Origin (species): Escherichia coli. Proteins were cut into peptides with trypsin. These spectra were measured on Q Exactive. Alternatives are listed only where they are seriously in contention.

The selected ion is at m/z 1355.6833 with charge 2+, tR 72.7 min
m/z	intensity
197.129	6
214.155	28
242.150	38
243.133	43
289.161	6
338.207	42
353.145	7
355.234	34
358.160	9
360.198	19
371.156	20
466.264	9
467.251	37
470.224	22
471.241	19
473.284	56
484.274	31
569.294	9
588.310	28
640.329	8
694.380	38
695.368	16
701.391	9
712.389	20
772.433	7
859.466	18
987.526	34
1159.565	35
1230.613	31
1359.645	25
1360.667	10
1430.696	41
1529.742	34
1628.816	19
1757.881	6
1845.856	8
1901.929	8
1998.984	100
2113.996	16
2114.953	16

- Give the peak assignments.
  289.161  y2
360.198  y3
473.284  y4
588.310  y5
701.391  y6
772.433  y7
859.466  y8
987.526  y10
1159.565  y12
1230.613  y13
1359.645  y14
1430.696  y15
1529.742  y16
1628.816  y17
1757.881  y18
1901.929  y20
1998.984  y21
2113.996  y22
242.150  b2
355.234  b3
484.274  b4
712.389  b6
338.207  b3-NH3
466.264  b4-H2O
467.251  b4-NH3
694.380  b6-H2O
695.368  b6-NH3
214.155  a2
243.133  internal LE
358.160  internal ELD
371.156  internal PGSE
470.224  internal PGSEV
569.294  internal PGSEVV

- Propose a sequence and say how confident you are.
  QLLELDPGSEVVAEAGDGASAIDLANR
Posterior probability: 99%
Next best: -

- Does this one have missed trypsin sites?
  Count: 0.